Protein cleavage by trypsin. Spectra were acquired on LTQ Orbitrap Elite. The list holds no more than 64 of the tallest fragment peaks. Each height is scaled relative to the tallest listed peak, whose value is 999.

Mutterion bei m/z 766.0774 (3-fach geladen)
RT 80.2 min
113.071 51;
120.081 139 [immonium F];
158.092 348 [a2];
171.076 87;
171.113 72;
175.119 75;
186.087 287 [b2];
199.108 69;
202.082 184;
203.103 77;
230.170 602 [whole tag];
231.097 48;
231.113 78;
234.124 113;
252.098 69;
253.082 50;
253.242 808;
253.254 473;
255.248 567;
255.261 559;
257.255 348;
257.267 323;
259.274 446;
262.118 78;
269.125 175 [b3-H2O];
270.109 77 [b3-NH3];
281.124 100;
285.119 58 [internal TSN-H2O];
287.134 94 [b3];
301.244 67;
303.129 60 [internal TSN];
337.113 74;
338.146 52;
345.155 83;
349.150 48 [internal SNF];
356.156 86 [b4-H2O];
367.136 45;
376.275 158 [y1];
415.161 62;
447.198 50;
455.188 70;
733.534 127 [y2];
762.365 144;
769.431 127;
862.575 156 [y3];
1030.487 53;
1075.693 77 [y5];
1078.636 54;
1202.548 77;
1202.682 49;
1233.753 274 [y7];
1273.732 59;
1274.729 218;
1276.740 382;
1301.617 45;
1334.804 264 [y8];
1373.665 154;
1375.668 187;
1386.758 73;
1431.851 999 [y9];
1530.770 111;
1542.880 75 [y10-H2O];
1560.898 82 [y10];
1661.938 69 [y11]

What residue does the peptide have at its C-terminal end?
K = lysine.

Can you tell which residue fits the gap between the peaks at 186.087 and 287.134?
The spacing of 101.047 matches threonine (T), whose residue mass is 101.048.

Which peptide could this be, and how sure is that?
NATSNFTEPTGTNVEK(tmt)K(tmt)
Posterior probability: 99%
Other candidates: none

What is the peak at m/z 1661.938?
The signal at m/z 1661.938 is annotated y11: the last 11 residues (TEPTGTNVEKK), charge 1+.

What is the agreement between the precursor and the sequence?
The expected m/z is 766.0777, making the error -0.4 ppm.

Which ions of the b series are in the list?
b2 and b3.

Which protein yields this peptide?
NADH dehydrogenase [ubiquinone] 1 alpha subcomplex subunit 11 (MGAL_10B031310, A0A8B6EXL9), residues 38 to 54.